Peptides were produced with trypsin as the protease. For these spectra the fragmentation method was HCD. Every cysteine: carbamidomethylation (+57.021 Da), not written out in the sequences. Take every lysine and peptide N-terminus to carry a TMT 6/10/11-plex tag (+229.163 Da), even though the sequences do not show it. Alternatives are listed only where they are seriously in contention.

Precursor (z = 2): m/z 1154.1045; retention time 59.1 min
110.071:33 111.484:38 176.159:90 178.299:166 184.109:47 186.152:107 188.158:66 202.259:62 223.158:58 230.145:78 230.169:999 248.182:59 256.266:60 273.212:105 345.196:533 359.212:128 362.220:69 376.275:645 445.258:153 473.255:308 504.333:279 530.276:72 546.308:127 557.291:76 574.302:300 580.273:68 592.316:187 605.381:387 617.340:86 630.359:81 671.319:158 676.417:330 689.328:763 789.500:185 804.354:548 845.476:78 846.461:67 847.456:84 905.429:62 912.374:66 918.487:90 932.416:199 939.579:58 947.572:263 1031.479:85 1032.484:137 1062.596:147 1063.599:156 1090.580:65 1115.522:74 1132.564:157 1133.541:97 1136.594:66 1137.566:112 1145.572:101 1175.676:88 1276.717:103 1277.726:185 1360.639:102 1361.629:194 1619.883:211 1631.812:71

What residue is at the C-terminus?
Lysine [K].

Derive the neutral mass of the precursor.
Applying (m/z − 1.00728) × 2 yields 2306.194 Da.

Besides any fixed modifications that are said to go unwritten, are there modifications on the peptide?
No, there is none to report.

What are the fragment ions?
[(376.28, "y1 +K"), (504.33, "y2 +Q"), (605.38, "y3 +T"), (676.42, "y4 +A"), (789.50, "y5 +L"), (947.57, "y7 +SA"), (1062.60, "y8 +D"), (1175.68, "y9 +I"), (1276.72, "y10 +T"), (345.20, "b1 +D"), (473.26, "b2 +Q"), (574.30, "b3 +T"), (689.33, "b4 +D"), (804.35, "b5 +D"), (932.42, "b6 +Q"), (1031.48, "b7 +V"), (1360.64, "b10 +TID"), (630.36, "y10-17^2+"), (671.32, "b4-18"), (445.26, "a2"), (546.31, "a3"), (230.17, "cleaved tag"), (1063.60, "y8 isotope")]

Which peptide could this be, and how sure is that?
DQTDDQVTIDSALATQK (confidence 0.99)

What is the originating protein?
Isocitrate dehydrogenase [NADP], mitochondrial (IDH2, P48735, Homo sapiens), residues 90 to 106.

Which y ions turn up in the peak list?
y1, y2, y3, y4, y5, y7, y8, y9 and y10.

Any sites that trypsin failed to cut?
No, none.

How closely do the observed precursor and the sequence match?
m/z (calc) = 1154.1076; error = -2.7 ppm.